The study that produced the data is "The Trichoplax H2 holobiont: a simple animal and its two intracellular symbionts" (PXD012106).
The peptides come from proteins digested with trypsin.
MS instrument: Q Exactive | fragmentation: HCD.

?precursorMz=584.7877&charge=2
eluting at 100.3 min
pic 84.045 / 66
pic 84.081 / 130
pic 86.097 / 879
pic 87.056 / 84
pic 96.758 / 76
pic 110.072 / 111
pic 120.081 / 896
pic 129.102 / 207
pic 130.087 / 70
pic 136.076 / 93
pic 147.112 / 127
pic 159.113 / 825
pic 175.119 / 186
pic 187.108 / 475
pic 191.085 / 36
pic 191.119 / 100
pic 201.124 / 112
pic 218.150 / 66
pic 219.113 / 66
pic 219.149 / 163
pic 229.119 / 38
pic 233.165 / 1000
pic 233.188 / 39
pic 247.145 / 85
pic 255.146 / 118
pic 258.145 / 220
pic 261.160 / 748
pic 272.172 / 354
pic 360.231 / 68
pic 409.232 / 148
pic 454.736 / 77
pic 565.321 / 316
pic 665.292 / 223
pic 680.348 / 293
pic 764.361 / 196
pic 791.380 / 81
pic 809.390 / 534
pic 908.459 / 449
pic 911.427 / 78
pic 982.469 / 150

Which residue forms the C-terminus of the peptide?
Lysine, written K.

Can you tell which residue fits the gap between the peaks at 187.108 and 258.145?
It works out to 71.037, which fits alanine (A) (residue mass 71.037).

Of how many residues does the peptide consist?
11 amino acid residues.

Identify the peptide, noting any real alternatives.
1. SVAFVC[+57.0215]TGEAK (0.99)

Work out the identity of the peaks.
84.045 Imm-E-H2O; 84.081 Imm-K-NH3; 120.081 Imm-F; 129.102 y1-H2O; 130.087 y1-NH3; 147.112 y1; 159.113 a2; 187.108 b2; 201.124 y2-NH3; 218.150 y2; 258.145 b3; 665.292 y6; 764.361 y7; 911.427 y8; 982.469 y9
Looks chimeric with: LFVEDGVHPR (2+), giving 175.119 y1; 261.160 b2; 272.172 y2; 360.231 b3; 409.232 y3; 565.321 y5; 680.348 y6; 809.390 y7; 908.459 y8